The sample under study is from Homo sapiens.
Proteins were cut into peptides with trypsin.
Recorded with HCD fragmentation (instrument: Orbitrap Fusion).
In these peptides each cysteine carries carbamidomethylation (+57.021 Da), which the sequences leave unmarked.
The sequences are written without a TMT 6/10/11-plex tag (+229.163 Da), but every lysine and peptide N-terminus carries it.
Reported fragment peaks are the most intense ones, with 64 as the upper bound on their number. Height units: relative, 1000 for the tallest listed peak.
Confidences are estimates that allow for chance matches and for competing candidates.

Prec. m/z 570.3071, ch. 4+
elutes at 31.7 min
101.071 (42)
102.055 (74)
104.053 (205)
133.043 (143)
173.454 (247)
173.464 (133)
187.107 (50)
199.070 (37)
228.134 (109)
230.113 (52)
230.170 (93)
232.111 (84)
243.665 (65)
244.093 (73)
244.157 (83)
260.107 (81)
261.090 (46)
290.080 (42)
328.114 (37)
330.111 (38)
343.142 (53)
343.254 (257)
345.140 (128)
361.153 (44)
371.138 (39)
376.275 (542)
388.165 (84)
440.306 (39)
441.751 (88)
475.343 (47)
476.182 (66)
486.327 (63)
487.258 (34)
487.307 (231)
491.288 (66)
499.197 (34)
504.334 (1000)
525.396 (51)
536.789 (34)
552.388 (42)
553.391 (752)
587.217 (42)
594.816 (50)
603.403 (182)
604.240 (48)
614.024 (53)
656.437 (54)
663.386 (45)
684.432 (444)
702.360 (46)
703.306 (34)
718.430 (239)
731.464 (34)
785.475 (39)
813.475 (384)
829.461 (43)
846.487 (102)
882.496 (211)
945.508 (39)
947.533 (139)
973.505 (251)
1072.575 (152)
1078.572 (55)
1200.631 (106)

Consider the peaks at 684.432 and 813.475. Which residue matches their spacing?
The residue matching the gap of 129.043 is glutamate (E), residue mass 129.043.

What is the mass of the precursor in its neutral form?
From (m/z − 1.00728) × 4 we get 2277.199 Da.

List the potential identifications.
LPLMECVQMTQDVQK
Match confidence: 99%

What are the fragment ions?
mz,ion
101.071,imm Q
102.055,imm E
104.053,imm M
133.043,imm C(cam)
228.134,internal-VQ
230.113,internal-TQ
230.170,intact tag
232.111,internal-CV-CO
244.093,internal-QD
244.157,y2-NH3^2+
260.107,internal-CV
261.090,internal-ME
290.080,internal-EC
343.142,internal-QMT-H2O
343.254,b1
345.140,internal-TQD
361.153,internal-QMT
376.275,y1
388.165,internal-CVQ
440.306,b2
476.182,internal-MTQD
486.327,y2-H2O
487.307,y2-NH3
504.334,y2
525.396,a3
553.391,b3
594.816,y8-H2O^2+
603.403,y3
656.437,a4
684.432,b4
718.430,y4
785.475,a5
813.475,b5
829.461,y5-NH3
846.487,y5
945.508,a6
947.533,y6
973.505,b6
1072.575,b7
1078.572,y7
1200.631,b8

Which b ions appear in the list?
b1, b2, b3, b4, b5, b6, b7 and b8.

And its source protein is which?
ATP-dependent 6-phosphofructokinase, platelet type (PFKP, Q01813), residues 355 to 369.

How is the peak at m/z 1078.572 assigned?
At m/z 1078.572: y7, corresponding to the last 7 residues (MTQDVQK), charge 1+.

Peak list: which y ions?
y1, y2, y3, y4, y5, y6 and y7.